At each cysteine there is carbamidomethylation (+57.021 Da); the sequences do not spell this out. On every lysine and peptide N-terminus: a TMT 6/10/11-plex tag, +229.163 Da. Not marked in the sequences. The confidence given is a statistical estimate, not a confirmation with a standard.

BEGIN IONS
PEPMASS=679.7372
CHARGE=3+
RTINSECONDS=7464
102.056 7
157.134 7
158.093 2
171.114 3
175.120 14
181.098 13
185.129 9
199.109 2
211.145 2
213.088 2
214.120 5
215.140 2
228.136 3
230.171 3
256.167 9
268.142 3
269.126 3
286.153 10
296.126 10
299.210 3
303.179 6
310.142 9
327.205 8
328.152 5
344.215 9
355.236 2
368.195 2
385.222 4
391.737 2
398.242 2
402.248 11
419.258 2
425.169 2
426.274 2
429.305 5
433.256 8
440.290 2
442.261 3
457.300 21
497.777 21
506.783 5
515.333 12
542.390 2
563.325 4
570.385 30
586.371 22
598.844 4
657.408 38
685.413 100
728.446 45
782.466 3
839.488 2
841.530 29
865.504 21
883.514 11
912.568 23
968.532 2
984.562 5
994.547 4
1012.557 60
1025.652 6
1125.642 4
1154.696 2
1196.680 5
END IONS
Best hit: NLIDPTEIALAAALVQR - 99%
PTMs: only the fixed ones
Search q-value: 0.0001
Taxon: Desulfitobacterium hafniense
Precursor neutral mass: 2036.190 Da
Stretches of unproven order: none
Annotated peaks: 102.06 = immonium E | 157.13 = int. IA-CO | 158.09 = y1-NH3+ | 171.11 = int. PT-CO | 175.12 = y1+ | 181.10 = int. PT-H2O | 185.13 = int. IA | 199.11 = int. PT | 213.09 = int. DP | 214.12 = int. AAA | 228.14 = int. VQ | 230.17 = intact tag | 256.17 = int. ALA | 286.15 = y2-NH3+ | 303.18 = y2+ | 310.14 = int. PTE-H2O | 327.21 = int. ALAA | 328.15 = int. PTE | 344.22 = b1+ | 355.24 = int. AALV | 385.22 = y3-NH3+ | 402.25 = y3+ | 429.31 = a2+ | 457.30 = b2+ | 515.33 = y4+ | 542.39 = a3+ | 570.39 = b3+ | 586.37 = y5+ | 657.41 = y6+ | 685.41 = b4+ | 728.45 = y7+ | 782.47 = b5+ | 841.53 = y8+ | 865.50 = b6-H2O+ | 883.51 = b6+ | 912.57 = y9+ | 984.56 = a7+ | 994.55 = b7-H2O+ | 1012.56 = b7+ | 1025.65 = y10+ | 1125.64 = b8+ | 1154.70 = y11+ | 1196.68 = b9+

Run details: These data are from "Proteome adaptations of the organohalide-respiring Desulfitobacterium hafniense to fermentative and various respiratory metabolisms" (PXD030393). organism=Desulfitobacterium hafniense DCB-2. Sample details: strain: DCB-2; material: cells; extract: OFF-Gel peptide fraction; fraction: 01. enzyme=trypsin. Peptides were fragmented with HCD and the spectra were recorded on Orbitrap Fusion Lumos.